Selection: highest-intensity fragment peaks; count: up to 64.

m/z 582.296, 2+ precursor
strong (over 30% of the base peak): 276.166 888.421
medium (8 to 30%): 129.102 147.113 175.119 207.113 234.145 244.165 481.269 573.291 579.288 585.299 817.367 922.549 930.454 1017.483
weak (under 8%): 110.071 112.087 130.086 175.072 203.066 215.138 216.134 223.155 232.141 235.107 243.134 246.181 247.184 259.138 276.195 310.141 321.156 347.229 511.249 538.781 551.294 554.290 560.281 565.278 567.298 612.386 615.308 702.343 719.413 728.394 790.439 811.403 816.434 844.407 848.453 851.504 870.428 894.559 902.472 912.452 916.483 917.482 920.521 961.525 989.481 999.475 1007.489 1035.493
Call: SDLERTDLSK
Confidence: probable, 90%
Mods: none | Chemical formula: C47H82N14O20 | Explained intensity: 29% | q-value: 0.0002
Interpreted peaks:
- imm(R-NH3), 112.087
- y1-H2O, 129.102
- y1-NH3, 130.086
- y1, 147.113
- a2, 175.072
- b2, 203.066
- y2-H2O, 216.134
- y2, 234.145
- y3, 347.229
- y8^2+, 481.269
- y9^2+, 538.781
- p-H2O^2+, 573.291
- b6, 702.343
- b7, 817.367
- y7, 848.453
- b8, 930.454
- y8, 961.525
- b9-H2O, 999.475
- b9, 1017.483

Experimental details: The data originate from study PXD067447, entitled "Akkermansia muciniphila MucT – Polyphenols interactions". Sample from Akkermansia muciniphila ATCC BAA-835. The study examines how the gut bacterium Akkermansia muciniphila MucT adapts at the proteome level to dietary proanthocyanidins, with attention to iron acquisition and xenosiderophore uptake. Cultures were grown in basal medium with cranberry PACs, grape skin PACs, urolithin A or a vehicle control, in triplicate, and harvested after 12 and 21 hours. The peptides result from digestion with trypsin. Instrument = Orbitrap Exploris 480; fragmentation = HCD.